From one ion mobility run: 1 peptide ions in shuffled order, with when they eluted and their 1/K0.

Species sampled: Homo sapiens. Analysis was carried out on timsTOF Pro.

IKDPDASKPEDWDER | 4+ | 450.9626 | 31.2 min | 0.795